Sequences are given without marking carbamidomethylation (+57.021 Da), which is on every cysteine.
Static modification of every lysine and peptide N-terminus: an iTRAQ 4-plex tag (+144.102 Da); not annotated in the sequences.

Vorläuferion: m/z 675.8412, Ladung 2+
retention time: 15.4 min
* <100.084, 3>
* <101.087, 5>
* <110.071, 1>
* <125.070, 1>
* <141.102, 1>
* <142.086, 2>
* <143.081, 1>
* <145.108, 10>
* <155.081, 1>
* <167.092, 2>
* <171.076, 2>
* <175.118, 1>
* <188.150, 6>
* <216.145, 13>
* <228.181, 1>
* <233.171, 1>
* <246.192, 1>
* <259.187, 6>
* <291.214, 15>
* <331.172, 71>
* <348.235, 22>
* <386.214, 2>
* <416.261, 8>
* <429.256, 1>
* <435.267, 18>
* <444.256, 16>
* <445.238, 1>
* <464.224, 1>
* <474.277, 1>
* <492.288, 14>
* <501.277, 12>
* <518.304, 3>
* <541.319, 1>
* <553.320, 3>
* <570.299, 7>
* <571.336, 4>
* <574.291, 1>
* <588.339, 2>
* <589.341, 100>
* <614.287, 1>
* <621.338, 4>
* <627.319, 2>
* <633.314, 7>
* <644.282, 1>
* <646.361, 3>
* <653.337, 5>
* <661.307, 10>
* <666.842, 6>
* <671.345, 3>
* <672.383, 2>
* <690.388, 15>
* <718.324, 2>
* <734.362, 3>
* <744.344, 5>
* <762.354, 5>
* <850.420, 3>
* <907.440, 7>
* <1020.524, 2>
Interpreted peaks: 291.214 [y1 +K], 348.235 [y2 +G], 435.267 [y3 +S], 492.288 [y4 +G], 589.341 [y5 +P], 690.388 [y6 +T], 850.420 [y7 +C], 907.440 [y8 +G], 1020.524 [y9 +I], 216.145 [b1 +A], 331.172 [b2 +D], 444.256 [b3 +I], 501.277 [b4 +G], 661.307 [b5 +C], 762.354 [b6 +T], 474.277 [y4-18], 571.336 [y5-18], 672.383 [y6-18], 744.344 [b6-18], 188.150 [a1], 416.261 [a3], 633.314 [a5], 734.362 [a6], 666.842 [parent-18^2+], 155.081 [int(PG)], 145.108 [cleaved tag]
Candidate: ADIGCTPGSGK, 90%
PTMs: only the fixed ones; Formula: C50[13C]6H95N15[15N]2O19S; Share of listed intensity explained: 84%; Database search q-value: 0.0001; Species: Homo sapiens; Precursor neutral mass: 1349.668 Da; Stretches of unproven order: none

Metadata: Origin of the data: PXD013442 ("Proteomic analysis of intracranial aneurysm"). This sample is of Homo sapiens origin. Pooled tissue disrupted in liquid nitrogen, lysed in 0.5% SDS/100 mM TEAB, BCA assay; serum pooled and depleted with MARS-14 column; iTRAQ labelling; LC-MS/MS on LTQ Orbitrap. Experimental condition: material: brain vessel tissue; groups in itraq mix: control and three intracranial aneurysm subgroups (pooled). Protease: trypsin. The fragmentation method was HCD, and the measurements were made on LTQ Orbitrap.